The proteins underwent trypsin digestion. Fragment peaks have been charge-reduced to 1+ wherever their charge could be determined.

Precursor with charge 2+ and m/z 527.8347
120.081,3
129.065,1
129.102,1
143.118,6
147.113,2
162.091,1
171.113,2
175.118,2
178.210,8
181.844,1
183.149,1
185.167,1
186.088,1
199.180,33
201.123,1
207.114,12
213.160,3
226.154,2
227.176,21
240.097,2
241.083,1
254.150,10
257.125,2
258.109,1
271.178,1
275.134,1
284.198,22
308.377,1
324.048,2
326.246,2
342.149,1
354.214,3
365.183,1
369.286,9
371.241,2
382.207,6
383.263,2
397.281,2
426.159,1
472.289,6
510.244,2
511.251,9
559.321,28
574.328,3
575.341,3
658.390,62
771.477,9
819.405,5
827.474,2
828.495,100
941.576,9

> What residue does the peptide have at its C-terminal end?
Arginine [R].

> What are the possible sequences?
{"LLGIVSTPVR": "99%"}

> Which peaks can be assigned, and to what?
143.118 = int. LG-CO, 171.113 = int. LG, 175.118 = y1, 185.167 = int. IV-CO, 199.180 = a2, 213.160 = int. IV, 227.176 = b2, 284.198 = b3, 354.214 = y3-NH3, 369.286 = a4, 371.241 = y3, 383.263 = int. LGIV, 397.281 = b4, 472.289 = y4, 559.321 = y5, 658.390 = y6, 771.477 = y7, 828.495 = y8, 941.576 = y9